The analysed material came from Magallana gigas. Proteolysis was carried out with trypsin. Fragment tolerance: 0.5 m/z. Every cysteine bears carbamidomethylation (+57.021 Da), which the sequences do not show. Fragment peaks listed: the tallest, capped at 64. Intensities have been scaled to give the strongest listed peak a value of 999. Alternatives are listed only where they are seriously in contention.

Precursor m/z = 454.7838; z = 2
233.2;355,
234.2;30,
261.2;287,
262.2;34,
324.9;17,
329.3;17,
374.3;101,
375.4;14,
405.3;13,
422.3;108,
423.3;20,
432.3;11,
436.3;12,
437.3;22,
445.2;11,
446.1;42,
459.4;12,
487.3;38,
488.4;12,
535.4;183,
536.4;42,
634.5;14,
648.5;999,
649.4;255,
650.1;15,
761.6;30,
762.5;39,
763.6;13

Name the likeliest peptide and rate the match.
FLLLFQK
Posterior probability: 99%

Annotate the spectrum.
mz,ion
422.3,y3 +FQK
535.4,y4 +L
648.5,y5 +L
761.6,y6 +L
261.2,b2 +FL
374.3,b3 +L
487.3,b4 +L
634.5,b5 +F
762.5,b6 +Q
233.2,a2
375.4,b3 isotope
423.3,y3 isotope
488.4,b4 isotope
536.4,y4 isotope
649.4,y5 isotope
763.6,b6 isotope

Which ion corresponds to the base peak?
The ion at m/z 648.5 is y5, corresponding to the last 5 residues (LLFQK), charge 1+.